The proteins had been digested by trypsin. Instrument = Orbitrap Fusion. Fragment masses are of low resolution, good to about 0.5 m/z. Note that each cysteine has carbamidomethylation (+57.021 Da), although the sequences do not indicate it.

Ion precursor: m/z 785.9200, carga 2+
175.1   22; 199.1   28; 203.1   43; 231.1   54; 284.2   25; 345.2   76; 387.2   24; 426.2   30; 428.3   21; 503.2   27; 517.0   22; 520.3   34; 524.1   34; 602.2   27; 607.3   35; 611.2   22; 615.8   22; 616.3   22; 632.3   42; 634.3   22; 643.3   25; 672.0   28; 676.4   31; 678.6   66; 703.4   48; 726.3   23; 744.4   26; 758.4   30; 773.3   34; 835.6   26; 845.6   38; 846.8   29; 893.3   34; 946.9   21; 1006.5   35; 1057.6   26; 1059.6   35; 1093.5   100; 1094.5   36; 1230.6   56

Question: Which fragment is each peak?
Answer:
ion	m/z
y1	175.1
y4	503.2
y10++	615.8
y5	632.3
b11++	634.3
y7	893.3
y8	1006.5
y9	1093.5
y9 13C	1094.5
y10	1230.6

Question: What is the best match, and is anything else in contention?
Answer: KLVHSLFNEAQER
Posterior probability: 0.99

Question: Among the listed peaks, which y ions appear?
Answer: y1, y4, y5, y7, y8, y9 and y10.

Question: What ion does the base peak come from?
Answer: m/z 1093.5 is identified as y9, representing the last 9 residues (SLFNEAQER), charge 1+.

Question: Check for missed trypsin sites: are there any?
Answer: 1 left uncut: after K1.

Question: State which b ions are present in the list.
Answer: b11.